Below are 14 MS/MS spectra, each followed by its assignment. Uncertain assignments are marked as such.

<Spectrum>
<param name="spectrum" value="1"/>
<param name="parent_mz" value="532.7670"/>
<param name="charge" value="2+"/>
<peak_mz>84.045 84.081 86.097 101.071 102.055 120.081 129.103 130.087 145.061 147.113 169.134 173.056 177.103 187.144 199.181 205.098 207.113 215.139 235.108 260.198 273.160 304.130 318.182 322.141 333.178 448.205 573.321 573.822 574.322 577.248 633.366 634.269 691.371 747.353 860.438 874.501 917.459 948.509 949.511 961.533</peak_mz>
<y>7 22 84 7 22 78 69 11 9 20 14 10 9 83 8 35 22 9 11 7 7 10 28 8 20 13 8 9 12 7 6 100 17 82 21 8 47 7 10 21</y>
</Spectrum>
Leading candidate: FGIIMY[+79.9663]LK
Est. probability: 65%
Next best: FIGIMY[+79.9663]LK 10%; none of these 25%
Fragment ions under the best match: y1 147.11, y2 260.20, y4 634.27, y5 747.35, y6 860.44, y7 917.46, b2 205.10, b3 318.18, y1-H2O 129.10, y1-NH3 130.09, a2 177.10, imm(K-NH3) 84.08, imm(L/I) 86.10, imm(F) 120.08

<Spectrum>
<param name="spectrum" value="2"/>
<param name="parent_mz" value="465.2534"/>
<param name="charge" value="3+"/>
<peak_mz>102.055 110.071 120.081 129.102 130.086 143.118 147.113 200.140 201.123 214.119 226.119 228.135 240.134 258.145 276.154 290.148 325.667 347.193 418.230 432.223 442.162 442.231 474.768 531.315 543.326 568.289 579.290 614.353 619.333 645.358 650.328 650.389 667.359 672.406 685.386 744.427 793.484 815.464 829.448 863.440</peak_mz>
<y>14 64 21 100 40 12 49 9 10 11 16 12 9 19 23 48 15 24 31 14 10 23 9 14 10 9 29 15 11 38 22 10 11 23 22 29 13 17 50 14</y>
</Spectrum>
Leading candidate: no confident match

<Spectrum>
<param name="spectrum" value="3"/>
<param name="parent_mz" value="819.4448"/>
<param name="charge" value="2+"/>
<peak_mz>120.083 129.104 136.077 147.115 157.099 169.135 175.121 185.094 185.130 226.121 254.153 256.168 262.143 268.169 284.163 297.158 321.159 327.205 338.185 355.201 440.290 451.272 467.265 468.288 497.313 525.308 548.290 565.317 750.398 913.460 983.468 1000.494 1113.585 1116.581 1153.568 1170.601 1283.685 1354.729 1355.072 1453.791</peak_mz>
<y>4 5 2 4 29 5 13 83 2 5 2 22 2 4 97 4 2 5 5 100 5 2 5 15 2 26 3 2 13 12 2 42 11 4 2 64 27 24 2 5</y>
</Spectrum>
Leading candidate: none found

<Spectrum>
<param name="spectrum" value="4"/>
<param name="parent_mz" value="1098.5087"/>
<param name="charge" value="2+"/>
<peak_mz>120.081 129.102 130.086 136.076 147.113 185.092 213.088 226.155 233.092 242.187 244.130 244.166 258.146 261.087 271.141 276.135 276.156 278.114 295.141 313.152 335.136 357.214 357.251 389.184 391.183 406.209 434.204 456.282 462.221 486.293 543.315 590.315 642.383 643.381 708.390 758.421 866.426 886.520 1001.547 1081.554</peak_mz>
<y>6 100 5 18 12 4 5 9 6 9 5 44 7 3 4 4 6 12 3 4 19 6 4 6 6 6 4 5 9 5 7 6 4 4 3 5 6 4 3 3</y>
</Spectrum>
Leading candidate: no confident match

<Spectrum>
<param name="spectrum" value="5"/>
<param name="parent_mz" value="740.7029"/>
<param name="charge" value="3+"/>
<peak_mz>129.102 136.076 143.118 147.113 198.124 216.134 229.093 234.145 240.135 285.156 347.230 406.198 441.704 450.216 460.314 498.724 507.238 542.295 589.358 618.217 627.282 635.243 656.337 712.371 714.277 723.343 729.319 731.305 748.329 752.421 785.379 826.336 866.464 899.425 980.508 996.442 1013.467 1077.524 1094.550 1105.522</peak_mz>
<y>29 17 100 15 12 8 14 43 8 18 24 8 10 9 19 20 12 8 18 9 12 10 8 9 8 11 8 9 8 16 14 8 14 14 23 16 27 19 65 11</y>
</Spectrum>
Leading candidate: unknown

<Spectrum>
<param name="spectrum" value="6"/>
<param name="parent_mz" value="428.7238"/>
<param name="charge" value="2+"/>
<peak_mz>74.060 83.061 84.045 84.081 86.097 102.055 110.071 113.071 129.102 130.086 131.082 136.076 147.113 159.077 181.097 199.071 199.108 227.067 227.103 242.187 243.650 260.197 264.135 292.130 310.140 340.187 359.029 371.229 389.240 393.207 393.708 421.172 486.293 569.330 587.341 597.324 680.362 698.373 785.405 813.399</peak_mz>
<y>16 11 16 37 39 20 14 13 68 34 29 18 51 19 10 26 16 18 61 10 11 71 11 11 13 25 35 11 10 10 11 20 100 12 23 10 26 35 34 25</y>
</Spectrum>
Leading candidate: unknown

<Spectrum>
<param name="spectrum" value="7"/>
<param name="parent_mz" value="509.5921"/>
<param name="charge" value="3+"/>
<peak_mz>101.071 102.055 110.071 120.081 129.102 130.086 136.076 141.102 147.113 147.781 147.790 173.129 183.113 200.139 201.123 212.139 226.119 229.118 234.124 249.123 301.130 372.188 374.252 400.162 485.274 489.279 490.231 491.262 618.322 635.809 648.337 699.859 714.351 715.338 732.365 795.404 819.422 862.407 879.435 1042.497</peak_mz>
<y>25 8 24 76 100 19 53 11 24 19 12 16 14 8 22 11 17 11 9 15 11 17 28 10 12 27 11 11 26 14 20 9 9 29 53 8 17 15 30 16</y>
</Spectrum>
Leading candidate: none found

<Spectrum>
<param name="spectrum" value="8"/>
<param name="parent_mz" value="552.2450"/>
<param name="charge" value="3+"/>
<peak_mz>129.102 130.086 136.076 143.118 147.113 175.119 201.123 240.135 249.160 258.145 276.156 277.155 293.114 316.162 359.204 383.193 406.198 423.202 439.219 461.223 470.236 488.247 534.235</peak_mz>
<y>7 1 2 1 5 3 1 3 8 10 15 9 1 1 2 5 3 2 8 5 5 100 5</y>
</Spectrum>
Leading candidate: unknown

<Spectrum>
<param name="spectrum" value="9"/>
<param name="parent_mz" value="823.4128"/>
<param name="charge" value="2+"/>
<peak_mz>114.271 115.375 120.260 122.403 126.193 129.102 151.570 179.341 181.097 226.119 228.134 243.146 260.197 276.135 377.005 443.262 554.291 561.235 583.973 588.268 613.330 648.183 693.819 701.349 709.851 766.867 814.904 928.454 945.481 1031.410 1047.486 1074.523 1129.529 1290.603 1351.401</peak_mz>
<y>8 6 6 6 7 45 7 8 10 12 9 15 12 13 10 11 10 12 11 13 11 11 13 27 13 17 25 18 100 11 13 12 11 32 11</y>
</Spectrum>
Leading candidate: no confident match

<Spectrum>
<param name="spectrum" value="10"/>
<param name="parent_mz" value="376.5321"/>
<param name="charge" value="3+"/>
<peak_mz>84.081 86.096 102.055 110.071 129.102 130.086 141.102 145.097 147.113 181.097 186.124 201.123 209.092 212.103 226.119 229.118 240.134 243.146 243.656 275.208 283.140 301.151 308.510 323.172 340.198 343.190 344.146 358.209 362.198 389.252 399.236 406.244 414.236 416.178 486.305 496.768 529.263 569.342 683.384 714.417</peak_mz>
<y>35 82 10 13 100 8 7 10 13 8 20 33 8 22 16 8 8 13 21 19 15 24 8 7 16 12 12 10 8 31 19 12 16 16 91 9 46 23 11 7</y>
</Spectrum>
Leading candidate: T[+79.9663]FISIPNKK
Est. probability: 60%
Next best: TFIS[+79.9663]IPNKK 35%
Fragment ions under the best match: y1 147.11, y2 275.21, y3 389.25, y4 486.31, y4++ 243.66, y1-H2O 129.10, y1-NH3 130.09, internal-PNK 340.20, imm(K-NH3) 84.08, imm(L/I) 86.10

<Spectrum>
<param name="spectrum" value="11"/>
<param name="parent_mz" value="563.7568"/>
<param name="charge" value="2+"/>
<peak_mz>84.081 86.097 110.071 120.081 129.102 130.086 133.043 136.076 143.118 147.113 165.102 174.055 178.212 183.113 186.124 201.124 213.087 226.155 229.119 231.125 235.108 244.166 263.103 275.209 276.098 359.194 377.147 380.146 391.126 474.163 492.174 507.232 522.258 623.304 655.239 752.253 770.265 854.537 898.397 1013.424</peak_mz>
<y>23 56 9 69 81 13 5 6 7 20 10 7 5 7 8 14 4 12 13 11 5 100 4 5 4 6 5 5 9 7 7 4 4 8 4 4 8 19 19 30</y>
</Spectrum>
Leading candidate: [+42.0106]-EKT[+79.9663]SSDLPK
Est. probability: 80%
Next best: [+42.0106]-EKTS[+79.9663]SDLPK 10%; [+42.0106]-EKTSS[+79.9663]DLPK 5%
Fragment ions under the best match: y1 147.11, y2 244.17, b5 655.24, b6 770.27, y1-H2O 129.10, y1-NH3 130.09, y2-H2O 226.16, b4-NH3++ 276.10, b6-H2O 752.25, imm(K-NH3) 84.08, imm(L/I) 86.10

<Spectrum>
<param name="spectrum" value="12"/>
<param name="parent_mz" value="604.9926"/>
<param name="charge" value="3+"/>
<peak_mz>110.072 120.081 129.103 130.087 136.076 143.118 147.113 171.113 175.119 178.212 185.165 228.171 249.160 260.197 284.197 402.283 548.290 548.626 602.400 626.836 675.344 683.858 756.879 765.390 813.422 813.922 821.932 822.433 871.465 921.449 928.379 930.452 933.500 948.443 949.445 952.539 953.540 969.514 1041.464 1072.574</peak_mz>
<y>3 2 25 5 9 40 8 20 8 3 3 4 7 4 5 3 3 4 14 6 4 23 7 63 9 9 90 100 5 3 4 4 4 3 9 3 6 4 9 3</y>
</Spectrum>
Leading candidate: unassigned

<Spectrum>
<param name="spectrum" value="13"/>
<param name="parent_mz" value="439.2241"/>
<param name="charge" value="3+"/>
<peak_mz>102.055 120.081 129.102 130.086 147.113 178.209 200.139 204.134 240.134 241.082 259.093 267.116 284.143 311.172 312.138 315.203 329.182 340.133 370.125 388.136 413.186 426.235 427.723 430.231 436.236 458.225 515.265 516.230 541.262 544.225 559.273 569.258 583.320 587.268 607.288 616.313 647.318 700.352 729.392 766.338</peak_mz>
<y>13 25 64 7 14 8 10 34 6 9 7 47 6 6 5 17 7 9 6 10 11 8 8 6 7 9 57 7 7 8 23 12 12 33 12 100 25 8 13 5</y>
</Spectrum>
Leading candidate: unknown

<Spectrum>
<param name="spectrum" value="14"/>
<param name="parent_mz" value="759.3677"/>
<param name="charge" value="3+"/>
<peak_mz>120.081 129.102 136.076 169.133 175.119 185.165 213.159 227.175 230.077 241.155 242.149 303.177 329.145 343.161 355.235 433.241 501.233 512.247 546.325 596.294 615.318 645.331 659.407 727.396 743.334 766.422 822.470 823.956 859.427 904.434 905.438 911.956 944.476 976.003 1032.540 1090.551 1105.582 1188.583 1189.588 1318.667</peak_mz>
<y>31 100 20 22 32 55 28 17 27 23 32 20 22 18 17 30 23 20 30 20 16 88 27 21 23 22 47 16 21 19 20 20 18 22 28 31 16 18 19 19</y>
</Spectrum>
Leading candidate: none found

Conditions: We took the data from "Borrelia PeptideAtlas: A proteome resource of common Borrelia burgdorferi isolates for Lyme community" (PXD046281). The sample analysed here came from Borreliella burgdorferi. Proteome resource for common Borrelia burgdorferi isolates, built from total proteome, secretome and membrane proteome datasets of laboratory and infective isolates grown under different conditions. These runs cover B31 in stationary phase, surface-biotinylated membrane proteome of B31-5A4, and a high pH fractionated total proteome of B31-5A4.